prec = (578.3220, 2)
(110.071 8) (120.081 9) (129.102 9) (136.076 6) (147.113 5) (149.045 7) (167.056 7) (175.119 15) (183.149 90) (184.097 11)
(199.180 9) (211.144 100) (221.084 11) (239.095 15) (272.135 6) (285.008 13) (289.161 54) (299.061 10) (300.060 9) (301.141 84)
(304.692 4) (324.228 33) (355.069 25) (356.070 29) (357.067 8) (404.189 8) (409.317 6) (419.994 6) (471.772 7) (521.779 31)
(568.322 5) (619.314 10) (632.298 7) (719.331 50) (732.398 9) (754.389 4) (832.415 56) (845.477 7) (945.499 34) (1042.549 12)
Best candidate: LPLLSK[Succinyl]DNR
Confidence in the match: 0.99
Calculated monoisotopic mass: 1154.6295 Da | Backbone bonds with an ion: 8 of 8 | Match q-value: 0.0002 | Measured neutral mass: 1154.629 Da
Fragment annotation:
175.12	y1+
289.16	y2+
404.19	y3+
632.30	y4+
719.33	y5+
832.42	y6+
945.50	y7+
1042.55	y8+
521.78	y8++
211.14	b2+
324.23	b3+
272.14	y2-NH3+
183.15	a2+

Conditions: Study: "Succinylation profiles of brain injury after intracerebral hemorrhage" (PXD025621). Organism: Mus musculus. The sample: strain: C57BL/6; material: brain tissue; treatment: sham (saline injection); time: 3 days after surgery; extract: succinyllysine-enriched peptides. The digest was prepared with trypsin. MS2 spectra: HCD, acquired on Q Exactive HF.